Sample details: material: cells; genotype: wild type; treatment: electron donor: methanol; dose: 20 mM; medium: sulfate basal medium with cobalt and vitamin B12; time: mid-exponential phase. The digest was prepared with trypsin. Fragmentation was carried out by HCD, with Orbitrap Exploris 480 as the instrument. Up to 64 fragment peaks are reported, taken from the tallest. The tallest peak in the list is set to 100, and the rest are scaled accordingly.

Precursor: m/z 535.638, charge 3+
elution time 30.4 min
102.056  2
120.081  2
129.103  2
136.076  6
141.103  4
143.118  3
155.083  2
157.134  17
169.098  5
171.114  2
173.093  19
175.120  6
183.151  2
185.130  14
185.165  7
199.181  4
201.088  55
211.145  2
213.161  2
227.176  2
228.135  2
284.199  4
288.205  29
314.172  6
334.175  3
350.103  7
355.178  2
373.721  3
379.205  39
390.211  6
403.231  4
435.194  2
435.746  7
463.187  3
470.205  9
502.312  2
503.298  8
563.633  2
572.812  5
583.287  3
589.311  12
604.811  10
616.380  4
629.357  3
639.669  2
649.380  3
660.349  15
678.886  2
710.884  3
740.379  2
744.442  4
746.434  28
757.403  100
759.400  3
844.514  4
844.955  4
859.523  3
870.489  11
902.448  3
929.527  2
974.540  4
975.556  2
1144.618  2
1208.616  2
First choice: ALVISM[+15.9949]DLPFAQKR [0.99]
Intensity explained: 21%
Cleavages seen: 9 of 13
Order taken from the database: A1-L2, S5-M6, A11-K13
Annotated peaks: 120.08 (immonium F), 157.13 (a2), 175.12 (y1), 185.13 (b2), 284.20 (b3), 373.72 (y6^2), 502.31 (y4), 572.81 (y10-CH4SO^2), 604.81 (y10^2), 649.38 (y5), 678.89 (y12-CH4SO^2), 710.88 (y12^2), 746.43 (y6), 859.52 (y7), 974.54 (y8), 1144.62 (y10-CH4SO), 1208.62 (y10)